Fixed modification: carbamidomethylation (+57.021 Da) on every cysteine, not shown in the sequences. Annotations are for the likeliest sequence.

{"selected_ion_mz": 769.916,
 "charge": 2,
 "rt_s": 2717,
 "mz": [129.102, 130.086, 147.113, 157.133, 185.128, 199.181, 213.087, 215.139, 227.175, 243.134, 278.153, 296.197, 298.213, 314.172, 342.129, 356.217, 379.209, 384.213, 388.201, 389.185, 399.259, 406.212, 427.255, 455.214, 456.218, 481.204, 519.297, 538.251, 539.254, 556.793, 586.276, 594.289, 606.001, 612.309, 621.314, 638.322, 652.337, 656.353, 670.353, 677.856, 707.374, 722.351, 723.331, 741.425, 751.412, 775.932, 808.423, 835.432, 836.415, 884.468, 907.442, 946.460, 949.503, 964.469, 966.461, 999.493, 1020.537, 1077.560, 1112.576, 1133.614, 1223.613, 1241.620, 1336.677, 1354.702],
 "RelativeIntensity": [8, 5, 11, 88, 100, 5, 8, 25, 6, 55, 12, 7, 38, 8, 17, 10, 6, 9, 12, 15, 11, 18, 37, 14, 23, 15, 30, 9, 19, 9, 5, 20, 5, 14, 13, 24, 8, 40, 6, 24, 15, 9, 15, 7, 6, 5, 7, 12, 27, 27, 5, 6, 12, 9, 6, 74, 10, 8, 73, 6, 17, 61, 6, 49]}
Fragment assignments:
y1 +K	147.113
y2 +M	278.153
y3 +Q	406.212
y4 +I	519.297
y5 +H	656.353
y7 +DL	884.468
y8 +D	999.493
y9 +I	1112.576
y9++	556.793
y10 +E	1241.620
y10++	621.314
y11 +L	1354.702
y11++	677.856
b2 +AI	185.128
b3 +L	298.213
b4 +E	427.255
b9	1020.537
b10 +I	1133.614
y1-H2O	129.102
y1-NH3	130.086
y3-H2O	388.201
y3-NH3	389.185
y10-H2O	1223.613
y10-H2O++	612.309
a2	157.133
a4	399.259
internal IL-CO	199.181
internal LE-CO	215.139
internal IL	227.175
internal LE	243.134
internal ILE	356.217
internal HIQ	379.209
internal DDLH	481.204
What it could be:
1. AILEIDDLHIQMK (confidence 99%)
PTMs: none
Chemical formula: C68H115N17O21S
Calculated mass: 1537.8174 Da
Bond coverage: 10 of 12
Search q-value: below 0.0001
Measured neutral mass: 1537.817 Da
Stretches of unproven order: A1-I2, D7-L8

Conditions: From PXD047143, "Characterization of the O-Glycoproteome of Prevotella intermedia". Derived from Prevotella intermedia ATCC 25611 = DSM 20706. The sample: strain: ATCC 25611. The digestion used trypsin. The instrument was Orbitrap Fusion Lumos.